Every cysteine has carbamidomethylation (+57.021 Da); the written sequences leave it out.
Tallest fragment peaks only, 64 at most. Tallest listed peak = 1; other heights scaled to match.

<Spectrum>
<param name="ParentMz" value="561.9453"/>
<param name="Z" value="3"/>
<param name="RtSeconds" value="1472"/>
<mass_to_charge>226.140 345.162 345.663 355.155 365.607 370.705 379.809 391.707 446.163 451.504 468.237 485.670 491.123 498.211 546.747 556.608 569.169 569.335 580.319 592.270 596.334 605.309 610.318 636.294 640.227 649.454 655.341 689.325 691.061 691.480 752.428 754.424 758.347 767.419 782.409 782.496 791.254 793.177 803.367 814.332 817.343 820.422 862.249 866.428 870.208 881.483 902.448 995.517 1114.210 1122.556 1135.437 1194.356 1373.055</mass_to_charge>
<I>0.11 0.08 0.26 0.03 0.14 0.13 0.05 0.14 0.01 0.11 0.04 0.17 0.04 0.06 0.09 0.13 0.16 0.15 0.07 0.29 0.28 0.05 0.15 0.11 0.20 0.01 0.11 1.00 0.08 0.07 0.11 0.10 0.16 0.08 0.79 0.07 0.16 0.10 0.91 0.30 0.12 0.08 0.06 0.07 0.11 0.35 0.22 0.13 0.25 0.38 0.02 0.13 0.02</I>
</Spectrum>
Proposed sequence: KPEQLWVNPDCGLK (prob. 0.85)
Modifications: only the fixed ones
Theoretical neutral mass: 1682.8450 Da
Error: -18.4 ppm
Intensity explained: 47%
Bond coverage: 5 of 13
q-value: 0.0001
Protein match: 5-methyltetrahydropteroyltriglutamate--homocysteine S-methyltransferase (PDIGIT_LOCUS11456, A0A9W4XNT2)
Protein positions: 726-739
Precursor neutral mass: 1682.814 Da
Peptide ends: one end was not made by the enzyme
What each peak is:
  345.162 y6++
  355.155 internal-PEQ
  391.707 b6++
  446.163 internal-DCGL
  468.237 internal-PEQL
  592.270 y5
  596.334 b5
  689.325 y6
  782.409 b6
  803.367 y7
  881.483 b7
  902.448 y8
  995.517 b8

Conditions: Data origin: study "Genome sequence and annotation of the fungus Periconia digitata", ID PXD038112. The origin of the sample is Periconia digitata. Mycelium ground in liquid nitrogen, sequential Tris/NaCl/urea/guanidine extraction, reduction, alkylation, trypsin digestion, C18 cleanup; nanoUHPLC timsTOF Pro PASEF DDA, Aurora C18 column, 57 min gradient. Experimental condition: strain: Y3 (CNCM I-4278); material: mycelium. Digestion: trypsin. The spectra were recorded on timsTOF Pro.